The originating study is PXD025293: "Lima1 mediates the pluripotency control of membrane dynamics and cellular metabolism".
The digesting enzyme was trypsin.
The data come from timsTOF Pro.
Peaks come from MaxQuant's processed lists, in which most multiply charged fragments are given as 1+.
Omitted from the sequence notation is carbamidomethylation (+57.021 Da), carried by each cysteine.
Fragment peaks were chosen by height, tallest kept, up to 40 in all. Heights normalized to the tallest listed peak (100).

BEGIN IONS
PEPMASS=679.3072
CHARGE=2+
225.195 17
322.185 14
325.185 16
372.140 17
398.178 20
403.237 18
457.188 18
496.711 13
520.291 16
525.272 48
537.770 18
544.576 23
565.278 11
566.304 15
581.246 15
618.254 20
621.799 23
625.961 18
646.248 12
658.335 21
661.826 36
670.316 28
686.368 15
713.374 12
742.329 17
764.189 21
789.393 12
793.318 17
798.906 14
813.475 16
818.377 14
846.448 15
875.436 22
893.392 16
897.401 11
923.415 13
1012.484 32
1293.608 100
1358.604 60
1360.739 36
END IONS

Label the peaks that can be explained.
  875.436 y7+
  621.799 y10++
  646.248 b5+
  793.318 b6+
  618.254 a5+

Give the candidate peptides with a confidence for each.
DETHYFVM[+15.9949]TAK
Chance of being right: 99%
Other contenders: -